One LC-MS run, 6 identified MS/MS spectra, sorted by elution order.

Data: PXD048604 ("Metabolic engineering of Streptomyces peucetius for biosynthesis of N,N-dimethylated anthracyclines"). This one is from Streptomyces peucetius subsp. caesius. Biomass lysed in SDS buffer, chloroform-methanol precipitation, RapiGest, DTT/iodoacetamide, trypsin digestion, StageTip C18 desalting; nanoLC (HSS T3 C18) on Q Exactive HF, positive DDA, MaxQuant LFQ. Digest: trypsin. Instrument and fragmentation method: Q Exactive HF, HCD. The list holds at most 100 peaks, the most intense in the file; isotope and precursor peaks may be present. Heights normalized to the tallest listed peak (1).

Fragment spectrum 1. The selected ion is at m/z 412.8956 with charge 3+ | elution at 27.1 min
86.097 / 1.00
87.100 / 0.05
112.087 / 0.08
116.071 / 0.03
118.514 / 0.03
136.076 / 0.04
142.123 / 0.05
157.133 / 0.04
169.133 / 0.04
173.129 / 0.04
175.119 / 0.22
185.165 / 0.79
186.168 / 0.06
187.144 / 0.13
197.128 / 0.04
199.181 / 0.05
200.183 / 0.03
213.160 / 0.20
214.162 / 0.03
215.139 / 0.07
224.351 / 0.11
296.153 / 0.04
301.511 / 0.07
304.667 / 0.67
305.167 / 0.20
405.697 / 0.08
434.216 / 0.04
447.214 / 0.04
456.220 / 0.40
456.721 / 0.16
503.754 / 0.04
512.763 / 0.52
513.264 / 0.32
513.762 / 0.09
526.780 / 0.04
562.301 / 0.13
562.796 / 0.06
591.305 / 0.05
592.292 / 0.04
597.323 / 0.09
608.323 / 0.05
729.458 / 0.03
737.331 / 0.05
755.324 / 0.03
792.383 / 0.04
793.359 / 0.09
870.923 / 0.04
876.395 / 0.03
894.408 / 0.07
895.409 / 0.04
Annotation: 175.119 y1, 608.323 y5, 304.667 y5 2+, 405.697 y7 2+, 456.220 y8 2+, 512.763 y9 2+, 562.301 y10 2+, 213.160 b2, 591.305 y5-NH3, 296.153 y5-NH3 2+, 792.383 y7-H2O, 793.359 y7-NH3, 894.408 y8-NH3, 447.214 y8-H2O 2+, 503.754 y9-H2O 2+, 185.165 a2, 187.144 int IT-CO, 197.128 int IT-H2O, 215.139 int IT, 434.216 int GGYR, 86.097 imm. L/I, 112.087 imm. R-NH3, 136.076 imm. Y, 87.100 imm. L/I M+1, 186.168 a2 M+1, 214.162 b2 M+1, 305.167 y5 2+ M+1, 456.721 y8 2+ M+1, 513.264 y9 2+ M+1, 513.762 y9 2+ M+2, 895.409 y8-NH3 M+1
Potential peptides:
  LVITSDGGYRR, 0.99
Precursor error: +2.2 ppm
Order not shown by the fragments: S5-D6, G7-R10

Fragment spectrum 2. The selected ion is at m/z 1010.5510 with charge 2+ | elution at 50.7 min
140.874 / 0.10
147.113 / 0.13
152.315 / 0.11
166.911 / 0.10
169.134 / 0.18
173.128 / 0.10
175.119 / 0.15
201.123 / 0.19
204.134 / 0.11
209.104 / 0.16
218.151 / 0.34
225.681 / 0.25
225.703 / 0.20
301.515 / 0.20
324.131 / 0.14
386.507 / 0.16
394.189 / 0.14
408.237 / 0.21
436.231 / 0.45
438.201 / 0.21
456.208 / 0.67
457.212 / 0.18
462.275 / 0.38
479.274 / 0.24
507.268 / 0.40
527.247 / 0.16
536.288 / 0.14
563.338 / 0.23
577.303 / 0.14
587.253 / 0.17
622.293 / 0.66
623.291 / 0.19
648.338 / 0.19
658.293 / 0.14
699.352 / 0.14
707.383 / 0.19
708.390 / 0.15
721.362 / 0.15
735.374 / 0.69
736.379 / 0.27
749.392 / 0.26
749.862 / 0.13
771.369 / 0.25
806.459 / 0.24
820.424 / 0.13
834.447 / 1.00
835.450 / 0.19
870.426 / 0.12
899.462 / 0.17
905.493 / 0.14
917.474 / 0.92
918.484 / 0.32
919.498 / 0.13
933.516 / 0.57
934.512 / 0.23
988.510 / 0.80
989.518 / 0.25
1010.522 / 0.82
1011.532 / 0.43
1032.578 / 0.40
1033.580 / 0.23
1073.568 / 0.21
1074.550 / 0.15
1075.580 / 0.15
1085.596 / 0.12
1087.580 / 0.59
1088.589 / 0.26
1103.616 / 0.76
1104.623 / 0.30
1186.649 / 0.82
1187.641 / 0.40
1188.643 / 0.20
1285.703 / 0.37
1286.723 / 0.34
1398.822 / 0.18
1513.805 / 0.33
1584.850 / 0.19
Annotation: 147.113 y1, 218.151 y2, 462.275 y4, 577.303 y5, 648.338 y6, 749.392 y7, 820.424 y8, 917.474 y9, 988.510 y10, 1087.580 y11, 1186.649 y12, 1285.703 y13, 1398.822 y14, 1513.805 y15, 1584.850 y16, 436.231 b4, 507.268 b5, 622.293 b6, 735.374 b7, 834.447 b8, 933.516 b9, 1032.578 b10, 1103.616 b11, 201.123 y2-NH3, 899.462 y9-H2O, 1085.596 b11-H2O, 408.237 a4, 479.274 a5, 707.383 a7, 209.104 int HA, 324.131 int HAD, 456.208 int PATAD, 587.253 int PATADM, 457.212 int PATAD M+1, 623.291 b6 M+1, 708.390 a7 M+1, 736.379 b7 M+1, 835.450 b8 M+1, 918.484 y9 M+1, 934.512 b9 M+1, 989.518 y10 M+1, 1033.580 b10 M+1, 1088.589 y11 M+1, 1104.623 b11 M+1
Potential peptides:
  IGQHADLVVVAPATADMLAK, 0.99
Precursor error: +2.5 ppm
Order not shown by the fragments: I1-H4, M17-L18

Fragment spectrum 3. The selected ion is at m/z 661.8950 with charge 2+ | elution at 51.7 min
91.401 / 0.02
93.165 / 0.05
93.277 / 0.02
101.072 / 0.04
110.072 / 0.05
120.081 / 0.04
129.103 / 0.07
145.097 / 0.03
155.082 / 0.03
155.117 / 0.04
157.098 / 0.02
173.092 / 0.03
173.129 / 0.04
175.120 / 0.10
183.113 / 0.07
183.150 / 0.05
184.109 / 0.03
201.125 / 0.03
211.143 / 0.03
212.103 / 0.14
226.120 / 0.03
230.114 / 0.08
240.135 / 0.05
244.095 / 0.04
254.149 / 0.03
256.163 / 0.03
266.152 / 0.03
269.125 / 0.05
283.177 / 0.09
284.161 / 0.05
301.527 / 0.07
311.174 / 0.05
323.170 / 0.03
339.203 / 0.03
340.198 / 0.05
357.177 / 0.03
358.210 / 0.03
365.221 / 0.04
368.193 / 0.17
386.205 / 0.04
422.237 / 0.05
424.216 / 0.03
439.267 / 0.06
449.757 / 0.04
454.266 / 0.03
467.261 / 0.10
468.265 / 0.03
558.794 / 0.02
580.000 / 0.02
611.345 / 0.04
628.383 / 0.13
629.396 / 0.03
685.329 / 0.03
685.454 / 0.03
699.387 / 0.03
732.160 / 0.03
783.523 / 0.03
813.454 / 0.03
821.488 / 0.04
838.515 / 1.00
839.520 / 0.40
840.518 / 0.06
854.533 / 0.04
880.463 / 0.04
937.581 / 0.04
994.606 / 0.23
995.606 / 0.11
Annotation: 175.120 y1, 628.383 y6, 838.515 y8, 937.581 y9, 994.606 y10, 230.114 b3, 386.205 b5, 358.210 y3-NH3, 821.488 y8-NH3, 212.103 b3-H2O, 311.174 b4-H2O, 368.193 b5-H2O, 467.261 b6-H2O, 101.072 a2, 129.103 int VG-CO, 155.082 int PG, 157.098 int VG, 173.129 int TV-CO, 183.113 int TV-H2O, 183.150 int PL-CO, 201.125 int TV, 211.143 int PL, 254.149 int GVP, 365.221 int PLPG, 454.266 int PGVSL, 468.265 b6-H2O M+1, 839.520 y8 M+1, 840.518 y8 M+2, 995.606 y10 M+1
Potential peptides:
  AGTVGVPLPGVSLR, 0.90
Precursor error: +2.8 ppm
Order not shown by the fragments: A1-T3, P7-L8, P9-L13

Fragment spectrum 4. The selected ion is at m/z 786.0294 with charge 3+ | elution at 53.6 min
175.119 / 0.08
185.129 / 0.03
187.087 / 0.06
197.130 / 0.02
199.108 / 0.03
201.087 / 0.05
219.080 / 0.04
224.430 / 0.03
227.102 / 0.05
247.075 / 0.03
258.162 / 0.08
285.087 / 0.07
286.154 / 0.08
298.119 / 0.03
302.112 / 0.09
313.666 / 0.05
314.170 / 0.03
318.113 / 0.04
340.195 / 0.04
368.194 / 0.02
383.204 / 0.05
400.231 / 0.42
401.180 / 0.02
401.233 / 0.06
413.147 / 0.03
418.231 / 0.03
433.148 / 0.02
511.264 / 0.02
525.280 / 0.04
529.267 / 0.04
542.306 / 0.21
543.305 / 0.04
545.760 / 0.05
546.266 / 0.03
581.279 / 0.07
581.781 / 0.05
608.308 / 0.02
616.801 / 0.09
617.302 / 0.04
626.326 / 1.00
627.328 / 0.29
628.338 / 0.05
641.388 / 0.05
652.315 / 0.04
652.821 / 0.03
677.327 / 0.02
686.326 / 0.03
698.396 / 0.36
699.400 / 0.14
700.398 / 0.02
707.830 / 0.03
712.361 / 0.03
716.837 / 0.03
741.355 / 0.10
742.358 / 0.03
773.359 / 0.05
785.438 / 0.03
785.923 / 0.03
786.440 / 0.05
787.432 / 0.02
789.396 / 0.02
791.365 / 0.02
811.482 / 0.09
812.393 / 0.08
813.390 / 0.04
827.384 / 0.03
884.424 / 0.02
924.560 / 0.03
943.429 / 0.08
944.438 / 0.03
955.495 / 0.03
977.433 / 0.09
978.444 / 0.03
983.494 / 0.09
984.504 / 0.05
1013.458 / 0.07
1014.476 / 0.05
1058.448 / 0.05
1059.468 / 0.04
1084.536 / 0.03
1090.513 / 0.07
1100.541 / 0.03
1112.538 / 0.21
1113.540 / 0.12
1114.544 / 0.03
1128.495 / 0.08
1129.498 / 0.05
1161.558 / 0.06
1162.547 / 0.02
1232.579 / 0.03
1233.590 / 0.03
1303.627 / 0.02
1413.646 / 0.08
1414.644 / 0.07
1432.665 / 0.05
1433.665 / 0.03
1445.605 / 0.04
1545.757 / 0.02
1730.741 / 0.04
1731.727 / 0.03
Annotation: 175.119 y1, 400.231 y4, 529.267 y5, 626.326 y6, 313.666 y6 2+, 741.355 y7, 812.393 y8, 943.429 y9, 1058.448 y10, 286.154 b2, 401.180 b3, 686.326 b5, 773.359 b6, 983.494 b8, 1112.538 b9, 1413.646 b11, 1730.741 b14, 383.204 y4-NH3, 511.264 y5-H2O, 608.308 y6-H2O, 258.162 a2, 955.495 a8, 1084.536 a9, 199.108 int PE-CO, 219.080 int DM-CO, 227.102 int PE, 247.075 int DM, 302.112 int WD, 318.113 int DMA, 314.170 y6 2+ M+1, 401.233 y4 M+1, 627.328 y6 M+1, 742.358 y7 M+1, 813.390 y8 M+1, 944.438 y9 M+1, 984.504 b8 M+1, 1113.540 b9 M+1, 1114.544 b9 M+2, 1414.644 b11 M+1
Potential peptides:
  VWDERSPLEWDMADPEPAGR, 0.99
Precursor error: +3.1 ppm
Order not shown by the fragments: V1-W2, E4-R5, P7-L8, P17-G19

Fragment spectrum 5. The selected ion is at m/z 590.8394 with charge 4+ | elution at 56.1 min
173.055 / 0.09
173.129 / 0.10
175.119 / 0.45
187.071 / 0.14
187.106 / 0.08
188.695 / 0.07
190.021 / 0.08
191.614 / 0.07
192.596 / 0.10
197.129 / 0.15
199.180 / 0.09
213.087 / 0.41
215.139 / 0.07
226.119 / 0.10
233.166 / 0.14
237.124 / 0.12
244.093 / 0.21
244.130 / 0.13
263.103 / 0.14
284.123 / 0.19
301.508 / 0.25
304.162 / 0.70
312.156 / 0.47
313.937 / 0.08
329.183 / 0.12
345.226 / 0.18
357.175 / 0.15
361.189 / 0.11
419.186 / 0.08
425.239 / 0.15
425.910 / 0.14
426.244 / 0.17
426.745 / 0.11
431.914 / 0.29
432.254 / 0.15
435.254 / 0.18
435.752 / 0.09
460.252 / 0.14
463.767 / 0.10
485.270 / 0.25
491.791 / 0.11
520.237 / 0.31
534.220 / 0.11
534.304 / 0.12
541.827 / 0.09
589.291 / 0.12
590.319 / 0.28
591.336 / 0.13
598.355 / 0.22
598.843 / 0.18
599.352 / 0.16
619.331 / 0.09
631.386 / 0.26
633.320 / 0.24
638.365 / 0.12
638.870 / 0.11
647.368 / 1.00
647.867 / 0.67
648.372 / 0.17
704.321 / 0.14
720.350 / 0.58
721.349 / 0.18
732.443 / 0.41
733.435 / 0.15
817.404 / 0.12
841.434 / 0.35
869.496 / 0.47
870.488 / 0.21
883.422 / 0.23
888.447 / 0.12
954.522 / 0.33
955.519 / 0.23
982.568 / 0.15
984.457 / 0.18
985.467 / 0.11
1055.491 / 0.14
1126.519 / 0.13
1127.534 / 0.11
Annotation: 175.119 y1, 631.386 y5, 732.443 y6, 869.496 y7, 435.254 y7 2+, 982.568 y8, 491.791 y8 2+, 598.843 y10 2+, 647.368 y11 2+, 431.914 y11 3+, 244.093 b3, 357.175 b4, 598.355 b6, 841.434 b9, 954.522 b10, 534.304 b11 2+, 426.244 y7-H2O 2+, 638.365 y11-H2O 2+, 329.183 a4, 312.156 int PDV, 425.239 int LPDV, 426.745 y7-H2O 2+ M+1, 435.752 y7 2+ M+1, 638.870 y11-H2O 2+ M+1, 647.867 y11 2+ M+1, 648.372 y11 2+ M+2, 955.519 b10 M+1
Potential peptides:
  GGELLKDAGLLPDVLHTSLQKR, 0.99
Precursor error: +2.6 ppm
Order not shown by the fragments: G1-E3, L5-K6, D7-G9, D13-V14, S18-K21
Another precursor seems to contribute: GDVDFIAATYSITDER, charge 3, m/z 591.62; its peaks: 173.055 b2, 304.162 y2, 419.186 y3, 520.237 y4, 534.220 b5, 633.320 y5, 720.350 y6, 984.457 y8

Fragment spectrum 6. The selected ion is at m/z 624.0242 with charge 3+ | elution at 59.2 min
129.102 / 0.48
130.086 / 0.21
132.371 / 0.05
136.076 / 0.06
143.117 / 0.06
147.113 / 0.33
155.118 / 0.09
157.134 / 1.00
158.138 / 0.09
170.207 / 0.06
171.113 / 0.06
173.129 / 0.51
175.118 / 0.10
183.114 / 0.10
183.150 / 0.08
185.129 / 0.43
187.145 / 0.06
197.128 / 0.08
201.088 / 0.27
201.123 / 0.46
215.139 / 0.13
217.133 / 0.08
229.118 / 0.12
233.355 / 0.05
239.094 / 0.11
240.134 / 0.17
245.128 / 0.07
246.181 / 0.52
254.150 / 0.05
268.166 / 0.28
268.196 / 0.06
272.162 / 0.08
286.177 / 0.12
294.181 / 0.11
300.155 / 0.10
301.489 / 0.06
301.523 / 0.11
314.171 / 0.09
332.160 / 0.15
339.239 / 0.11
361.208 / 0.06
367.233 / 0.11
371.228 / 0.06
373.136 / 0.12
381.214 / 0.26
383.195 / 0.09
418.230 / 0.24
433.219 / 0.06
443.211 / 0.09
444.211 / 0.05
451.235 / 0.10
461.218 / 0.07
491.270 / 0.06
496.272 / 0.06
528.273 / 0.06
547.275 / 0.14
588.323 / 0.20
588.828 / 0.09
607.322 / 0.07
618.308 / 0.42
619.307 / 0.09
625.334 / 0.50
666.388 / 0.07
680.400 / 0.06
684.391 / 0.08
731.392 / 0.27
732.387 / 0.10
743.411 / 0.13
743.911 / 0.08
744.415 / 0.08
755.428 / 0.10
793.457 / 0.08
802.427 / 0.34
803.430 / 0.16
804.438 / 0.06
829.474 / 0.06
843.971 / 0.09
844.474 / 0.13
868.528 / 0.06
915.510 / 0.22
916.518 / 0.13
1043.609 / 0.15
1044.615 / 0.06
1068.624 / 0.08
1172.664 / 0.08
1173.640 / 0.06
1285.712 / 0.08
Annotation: 147.113 y1, 246.181 y2, 361.208 y3, 418.230 y4, 547.275 y5, 618.308 y6, 731.392 y7, 802.427 y8, 915.510 y9, 1043.609 y10, 1172.664 y11, 743.411 y14 2+, 185.129 b2, 286.177 b3, 1068.624 b10, 755.428 b15 2+, 129.102 y1-H2O, 130.086 y1-NH3, 268.166 b3-H2O, 367.233 b4-H2O, 680.400 b7-H2O, 157.134 a2, 143.117 int VA-CO, 171.113 int VA, 173.129 int TV-CO, 183.114 int TV-H2O, 187.145 int LT-CO, 197.128 int LT-H2O, 201.088 int AE, 201.123 int TV, 215.139 int LT, 254.150 int TVA-H2O, 272.162 int TVA, 300.155 int VAE, 314.171 int AEL, 371.228 int LEK, 373.136 int AEGD, 443.211 int AELE, 158.138 a2 M+1, 444.211 int AELE M+1, 619.307 y6 M+1, 743.911 y14 2+ M+1, 744.415 y14 2+ M+2, 803.430 y8 M+1, 804.438 y8 M+2, 916.518 y9 M+1, 1044.615 y10 M+1
Potential peptides:
  ALTVAELEKLAIAEGDVK, 0.99
Precursor error: +2.6 ppm
Order not shown by the fragments: A1-L2, A5-L7